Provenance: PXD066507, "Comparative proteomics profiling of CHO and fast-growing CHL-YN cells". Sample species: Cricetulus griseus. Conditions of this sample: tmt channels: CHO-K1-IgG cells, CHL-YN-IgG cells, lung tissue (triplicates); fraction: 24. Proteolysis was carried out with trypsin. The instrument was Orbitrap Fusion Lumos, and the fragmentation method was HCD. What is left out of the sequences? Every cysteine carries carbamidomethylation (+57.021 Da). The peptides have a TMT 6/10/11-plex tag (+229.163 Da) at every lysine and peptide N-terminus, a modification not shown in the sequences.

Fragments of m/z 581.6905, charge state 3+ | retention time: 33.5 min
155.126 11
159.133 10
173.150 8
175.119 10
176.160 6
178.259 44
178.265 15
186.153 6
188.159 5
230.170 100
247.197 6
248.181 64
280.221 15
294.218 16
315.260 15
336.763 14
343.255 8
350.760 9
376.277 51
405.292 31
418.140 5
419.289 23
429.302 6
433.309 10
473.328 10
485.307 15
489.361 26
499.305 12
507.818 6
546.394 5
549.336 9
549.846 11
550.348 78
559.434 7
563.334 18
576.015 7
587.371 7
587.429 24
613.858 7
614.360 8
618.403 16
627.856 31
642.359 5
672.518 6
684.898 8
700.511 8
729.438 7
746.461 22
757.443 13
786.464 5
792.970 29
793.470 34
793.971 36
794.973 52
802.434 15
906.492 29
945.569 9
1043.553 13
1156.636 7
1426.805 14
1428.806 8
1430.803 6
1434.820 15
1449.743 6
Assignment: KLHCQELK
P(correct): 99%
PTMs: only the fixed ones
Molecular formula: C69[13C]12H138N17[15N]3O19S
Calculated mass: 1742.0481 Da
Error: +0.9 ppm
Labelled peaks:
155.126 11 ?
159.133 10 ?
173.150 8 ?
175.119 10 ?
176.160 6 ?
178.259 44 ?
178.265 15 ?
186.153 6 ?
188.159 5 ?
230.170 100 intact tag
247.197 6 ?
248.181 64 ?
280.221 15 ?
294.218 16 b1^2
315.260 15 ?
336.763 14 ?
343.255 8 ?
350.760 9 b2^2
376.277 51 y1
405.292 31 ?
418.140 5 CQE internal
419.289 23 b3^2
429.302 6 ?
433.309 10 ?
473.328 10 ?
485.307 15 ?
489.361 26 y2
499.305 12 b4^2
507.818 6 ?
546.394 5 ?
549.336 9 ?
549.846 11 ?
550.348 78 ?
559.434 7 a1
563.334 18 b5^2
576.015 7 p-17^3
587.371 7 ?
587.429 24 b1
613.858 7 ?
614.360 8 ?
618.403 16 y3
627.856 31 b6^2
642.359 5 ?
672.518 6 a2
684.898 8 ?
700.511 8 b2
729.438 7 y4-17
746.461 22 y4
757.443 13 ?
786.464 5 ?
792.970 29 ?
793.470 34 ?
793.971 36 ?
794.973 52 ?
802.434 15 ?
906.492 29 y5
945.569 9 ?
1043.553 13 y6
1156.636 7 y7
1426.805 14 ?
1428.806 8 ?
1430.803 6 ?
1434.820 15 ?
1449.743 6 ?